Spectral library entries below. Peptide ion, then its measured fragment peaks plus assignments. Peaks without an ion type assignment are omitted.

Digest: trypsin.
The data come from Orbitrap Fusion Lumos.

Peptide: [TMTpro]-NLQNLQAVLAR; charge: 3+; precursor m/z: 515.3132
246.16   0.07 <y2>, 305.21   0.11 <tag ion>, 359.24   0.11 <y3>, 419.26   1.00 <b1>, 458.31   0.16 <y4>, 529.34   0.53 <y5>, 532.34   0.61 <b2>, 640.38   0.18 <y6-NH3>
657.40   0.54 <y6>, 660.40   0.38 <b3>, 757.41   0.04 <b4-NH3>, 770.48   0.12 <y7>, 774.44   0.40 <b4>, 884.52   0.15 <y8>
Estimated probability: 99%

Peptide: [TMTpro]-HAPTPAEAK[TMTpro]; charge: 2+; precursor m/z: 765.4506
305.22   0.13 <tag ion>, 410.25   0.06 <y5^2+>, 414.28   0.30 <a1>, 442.27   1.00 <b1>, 451.32   0.21 <y1>, 485.32   0.19 <a2>, 513.31   0.97 <b2>, 522.36   0.21 <y2>
651.40   0.12 <y3>, 693.40   0.05 <b4-H2O>, 711.41   0.24 <b4>, 756.45   0.10 <precursor-H2O^2+>, 819.49   0.66 <y5>, 879.49   0.04 <b6>, 920.54   0.09 <y6>, 1008.55   0.09 <b7>
1017.59   0.78 <y7>, 1079.59   0.07 <b8>, 1088.63   0.31 <y8>
Estimated probability: 99%

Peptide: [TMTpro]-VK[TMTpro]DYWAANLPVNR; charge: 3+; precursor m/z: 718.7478
175.12   0.27 <y1>, 272.14   0.19 <y2-NH3>, 305.21   0.29 <tag ion>, 376.29   0.19 <a1>, 404.28   0.33 <b1>, 468.25   0.26 <y4-NH3>, 476.31   1.00 <b3^2+>, 485.28   0.59 <y4>
557.84   0.32 <b4^2+>, 598.36   0.12 <y5>, 650.88   0.25 <b5^2+>, 686.40   0.38 <b6^2+>, 713.41   0.27 <b7-NH3^2+>, 721.92   0.27 <b7^2+>, 778.94   0.43 <b8^2+>, 779.44   0.47 <b8^2+ 13C>
783.44   0.40 <y7>, 835.48   0.20 <b9^2+>, 854.48   0.44 <y8>, 875.98   0.16 <y12^2+>, 876.48   0.20 <y12^2+ 13C>, 1040.56   0.33 <y9>, 1203.62   0.70 <y10>, 1204.62   0.74 <y10 13C>
1318.65   0.15 <y11>
Estimated probability: 99%